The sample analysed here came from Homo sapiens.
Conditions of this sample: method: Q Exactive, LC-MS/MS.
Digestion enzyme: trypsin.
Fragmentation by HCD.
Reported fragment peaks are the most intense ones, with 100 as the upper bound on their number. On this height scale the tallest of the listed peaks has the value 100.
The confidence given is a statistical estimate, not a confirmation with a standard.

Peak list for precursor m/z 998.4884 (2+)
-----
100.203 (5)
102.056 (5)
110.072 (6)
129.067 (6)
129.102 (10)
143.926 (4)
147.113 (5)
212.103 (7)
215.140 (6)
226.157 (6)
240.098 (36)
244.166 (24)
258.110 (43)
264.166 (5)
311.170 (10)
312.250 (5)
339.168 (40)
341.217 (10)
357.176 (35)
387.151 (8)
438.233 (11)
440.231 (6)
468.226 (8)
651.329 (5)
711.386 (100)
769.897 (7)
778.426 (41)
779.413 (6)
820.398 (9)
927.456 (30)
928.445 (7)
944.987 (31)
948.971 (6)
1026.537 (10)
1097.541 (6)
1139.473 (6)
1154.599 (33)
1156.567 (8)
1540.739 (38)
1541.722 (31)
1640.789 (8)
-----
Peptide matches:
1) EQVVN(deam)GDVGAVSEPPC(cam)LPK [0.99]
PTMs: deamidation on N5 and carbamidomethylation on C16
Source protein: Acyl-CoA-binding domain-containing protein 4 (ACBD4, Q8NC06)
Location: 142-160
Organism: Homo sapiens
Precursor neutral mass: 1994.962 Da
Ion assignments:
y1	147.113
y2	244.166
y6	711.386
y8	927.456
y9	1026.537
y11	1154.599
y15	1540.739
y16++	820.398
b2	258.110
b3	357.176
b12	1156.567
y1-H2O	129.102
y2-H2O	226.157
b2-H2O	240.098
b3-H2O	339.168
b4-H2O	438.233
a1	102.056
internal-GA	129.067
internal-VN(deam)GD	387.151
internal-PPC(cam)L	468.226